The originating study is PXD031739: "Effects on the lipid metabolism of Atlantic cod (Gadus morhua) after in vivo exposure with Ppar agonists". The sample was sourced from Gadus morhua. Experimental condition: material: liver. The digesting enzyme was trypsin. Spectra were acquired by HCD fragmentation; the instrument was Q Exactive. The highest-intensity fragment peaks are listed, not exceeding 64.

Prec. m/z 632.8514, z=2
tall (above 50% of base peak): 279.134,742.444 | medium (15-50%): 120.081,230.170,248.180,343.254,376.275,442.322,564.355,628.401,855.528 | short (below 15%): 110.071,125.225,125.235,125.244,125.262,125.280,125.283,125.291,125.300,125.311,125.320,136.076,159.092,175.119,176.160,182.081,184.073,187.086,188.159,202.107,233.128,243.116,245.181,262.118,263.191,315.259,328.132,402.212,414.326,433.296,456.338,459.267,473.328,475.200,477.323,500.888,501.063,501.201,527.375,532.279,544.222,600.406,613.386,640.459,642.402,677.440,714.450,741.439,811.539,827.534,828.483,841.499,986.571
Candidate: [+229.1629]-LVWNLMPY
Chance of being right: 99%
Other candidates: nothing close
Modified residues: a TMT 6/10/11-plex tag on the N-terminus; Formula: C59[13C]4H94N11[15N]O13S; Theoretical neutral mass: 1263.6889 Da; Precursor error: -0.5 ppm; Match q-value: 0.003; Protein match: Signal transducer and activator of transcription (stat5a, A0A8C5B2T9)
Explained peaks: 182.081 y_1, 279.134 y_2, 343.254 b_1, 442.322 b_2, 628.401 b_3, 742.444 b_4, 855.528 b_5, 986.571 b_6, 315.259 a_1, 414.326 a_2, 600.406 a_3, 714.450 a_4, 827.534 a_5, 136.076 imm. Y, 159.092 imm. W, 230.170 tag ion